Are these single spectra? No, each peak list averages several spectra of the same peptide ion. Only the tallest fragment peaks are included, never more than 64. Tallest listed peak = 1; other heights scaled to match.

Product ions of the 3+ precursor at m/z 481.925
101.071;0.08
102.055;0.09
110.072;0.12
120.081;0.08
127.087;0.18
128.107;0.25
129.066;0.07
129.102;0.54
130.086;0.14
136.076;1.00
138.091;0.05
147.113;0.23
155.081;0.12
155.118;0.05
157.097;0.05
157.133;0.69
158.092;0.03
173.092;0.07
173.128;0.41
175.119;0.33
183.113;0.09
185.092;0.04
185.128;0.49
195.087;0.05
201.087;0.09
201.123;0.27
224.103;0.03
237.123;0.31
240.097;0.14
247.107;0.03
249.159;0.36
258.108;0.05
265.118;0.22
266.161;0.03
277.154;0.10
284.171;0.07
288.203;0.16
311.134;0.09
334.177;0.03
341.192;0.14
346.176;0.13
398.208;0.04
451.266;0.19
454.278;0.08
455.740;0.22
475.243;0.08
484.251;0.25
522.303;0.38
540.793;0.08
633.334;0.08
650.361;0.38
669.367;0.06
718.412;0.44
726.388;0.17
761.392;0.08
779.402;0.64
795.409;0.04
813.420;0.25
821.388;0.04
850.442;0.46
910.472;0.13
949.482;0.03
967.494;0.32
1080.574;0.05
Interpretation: VTYIGPSGSQIGHK [60%]; or VTYLGPSGSQIGHK [40%]
Identified fragments for the leading candidate:
Q immonium 101.071
H immonium 110.072
y1-H2O 129.102
y1-NH3 130.086
Y immonium 136.076
y1 147.113
a2 173.128
b2-H2O 183.113
b2 201.123
y2-H2O 266.161
y2 284.171
internal YIG 334.177
y3 341.192
b3-H2O 346.176
y8-H2O++ 398.208
y4 454.278
y9++ 455.740
y10-H2O++ 475.243
y10++ 484.251
y11++ 540.793
y6 669.367
y7 726.388
y8-H2O 795.409
y8 813.420
y9 910.472
y10-H2O 949.482
y10 967.494
y11 1080.574

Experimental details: Sample species: Escherichia coli. These are HCD spectra.